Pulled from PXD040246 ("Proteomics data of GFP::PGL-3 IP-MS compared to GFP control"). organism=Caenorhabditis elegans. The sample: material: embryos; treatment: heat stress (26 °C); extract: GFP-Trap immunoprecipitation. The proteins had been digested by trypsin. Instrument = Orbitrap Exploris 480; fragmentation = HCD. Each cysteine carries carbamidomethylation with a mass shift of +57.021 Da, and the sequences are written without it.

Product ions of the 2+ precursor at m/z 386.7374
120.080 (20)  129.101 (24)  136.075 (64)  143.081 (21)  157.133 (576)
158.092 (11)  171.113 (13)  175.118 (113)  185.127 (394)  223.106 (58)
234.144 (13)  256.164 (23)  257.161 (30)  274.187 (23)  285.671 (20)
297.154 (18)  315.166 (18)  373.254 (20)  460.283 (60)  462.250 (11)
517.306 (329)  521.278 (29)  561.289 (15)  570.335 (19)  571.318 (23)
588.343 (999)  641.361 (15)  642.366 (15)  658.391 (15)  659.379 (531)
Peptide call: LAAGSVVR
Estimated confidence: 0.99
Not ruled out: none
PTMs: none
Share of listed intensity explained: 91%
Bond coverage: 7 of 7
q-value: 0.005
Peaks accounted for:
int. AA 143.081
a(2) 157.133
y(1)-NH3 158.092
y(1) 175.118
b(2) 185.127
b(3) 256.164
y(2)-NH3 257.161
y(2) 274.187
y(6)-H2O^2+ 285.671
int. AGSV 315.166
y(3) 373.254
y(4) 460.283
y(5) 517.306
y(6)-H2O 570.335
y(6)-NH3 571.318
y(6) 588.343
y(7) 659.379